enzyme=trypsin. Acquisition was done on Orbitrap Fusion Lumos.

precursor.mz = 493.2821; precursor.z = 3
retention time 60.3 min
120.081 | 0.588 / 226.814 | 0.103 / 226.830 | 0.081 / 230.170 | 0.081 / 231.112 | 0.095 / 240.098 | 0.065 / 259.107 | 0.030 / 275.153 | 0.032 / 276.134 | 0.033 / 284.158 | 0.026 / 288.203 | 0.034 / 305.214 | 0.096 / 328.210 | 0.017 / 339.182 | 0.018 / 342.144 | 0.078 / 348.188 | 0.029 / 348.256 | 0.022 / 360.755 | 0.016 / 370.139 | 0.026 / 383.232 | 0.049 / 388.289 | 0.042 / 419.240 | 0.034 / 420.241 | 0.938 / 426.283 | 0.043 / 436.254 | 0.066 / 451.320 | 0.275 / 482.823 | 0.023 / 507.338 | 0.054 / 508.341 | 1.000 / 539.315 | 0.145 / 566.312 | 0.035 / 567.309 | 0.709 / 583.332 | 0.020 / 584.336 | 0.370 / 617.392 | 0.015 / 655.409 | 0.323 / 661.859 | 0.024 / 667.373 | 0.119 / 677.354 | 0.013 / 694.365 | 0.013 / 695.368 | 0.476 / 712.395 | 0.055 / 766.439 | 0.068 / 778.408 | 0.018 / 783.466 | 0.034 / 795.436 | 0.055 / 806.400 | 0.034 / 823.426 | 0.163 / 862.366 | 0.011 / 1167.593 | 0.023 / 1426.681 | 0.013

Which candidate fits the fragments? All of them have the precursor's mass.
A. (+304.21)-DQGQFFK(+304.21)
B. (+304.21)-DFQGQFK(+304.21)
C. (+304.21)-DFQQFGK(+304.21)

Best fit: C
Matching the b and y ions to the spectrum gives 2 for A, 5 for B and 9 for C.

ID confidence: very high, 99%
Peak assignments: 120.08 [Imm-F] | 276.13 [internal FQ] | 305.21 [intact tag] | 328.21 [y3^2+] | 420.24 [b1] | 451.32 [y1] | 508.34 [y2] | 539.32 [a2] | 567.31 [b2] | 655.41 [y3] | 667.37 [a3] | 677.35 [b3-H2O] | 695.37 [b3] | 766.44 [y4-NH3] | 783.47 [y4] | 795.44 [a4] | 806.40 [b4-NH3] | 823.43 [b4]